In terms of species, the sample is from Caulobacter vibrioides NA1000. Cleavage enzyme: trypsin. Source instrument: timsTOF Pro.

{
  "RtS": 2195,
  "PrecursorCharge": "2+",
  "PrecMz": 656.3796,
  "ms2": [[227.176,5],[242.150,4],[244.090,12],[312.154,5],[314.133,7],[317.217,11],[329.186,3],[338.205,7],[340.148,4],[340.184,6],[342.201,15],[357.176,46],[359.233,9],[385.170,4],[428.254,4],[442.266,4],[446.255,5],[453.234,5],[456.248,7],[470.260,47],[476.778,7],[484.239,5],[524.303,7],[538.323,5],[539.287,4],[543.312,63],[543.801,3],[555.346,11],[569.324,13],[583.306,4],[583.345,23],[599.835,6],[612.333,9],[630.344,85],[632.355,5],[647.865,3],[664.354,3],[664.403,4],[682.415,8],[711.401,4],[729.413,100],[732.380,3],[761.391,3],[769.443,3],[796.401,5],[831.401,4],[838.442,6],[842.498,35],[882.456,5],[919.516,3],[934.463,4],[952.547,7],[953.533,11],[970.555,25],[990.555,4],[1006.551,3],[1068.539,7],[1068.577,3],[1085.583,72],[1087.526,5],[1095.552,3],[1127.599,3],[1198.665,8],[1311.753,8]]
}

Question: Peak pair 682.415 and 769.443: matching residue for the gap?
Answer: The gap equals 87.028 and corresponds to serine (S), which has a residue mass of 87.032.

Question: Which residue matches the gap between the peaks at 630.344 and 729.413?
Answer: The difference is 99.069, which corresponds to valine (V), residue mass 99.068.

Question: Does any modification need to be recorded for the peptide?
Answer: The answer is no.

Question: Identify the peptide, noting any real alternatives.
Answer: IIDQLVSPELGK
Estimated probability: 99%
Other candidates: n/a

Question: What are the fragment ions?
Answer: 227.176: b2+, 242.150: int(QL), 244.090: int(DQ), 314.133: int(SPE), 317.217: y3+, 340.184: int(PEL), 342.201: b3+, 357.176: int(IDQ), 428.254: y4-H2O+, 442.266: a4+, 446.255: y4+, 453.234: b4-NH3+, 456.248: int(DQLV), 470.260: b4+, 476.778: y9-H2O++, 543.312: y5+, 555.346: a5+, 583.345: b5+, 599.835: y11++, 612.333: y6-H2O+, 630.344: y6+, 647.865: precursor-NH3++, 664.403: b6-H2O+, 682.415: b6+, 711.401: y7-H2O+, 729.413: y7+, 769.443: b7+, 842.498: y8+, 952.547: y9-H2O+, 953.533: y9-NH3+, 970.555: y9+, 1085.583: y10+, 1198.665: y11+, 1311.753: precursor+

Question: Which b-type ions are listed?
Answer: b2, b3, b4, b5, b6 and b7.

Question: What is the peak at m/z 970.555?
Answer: The annotation at m/z 970.555 is y9+, which stands for the last 9 residues (QLVSPELGK), charge 1+.

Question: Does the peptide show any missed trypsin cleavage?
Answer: Zero.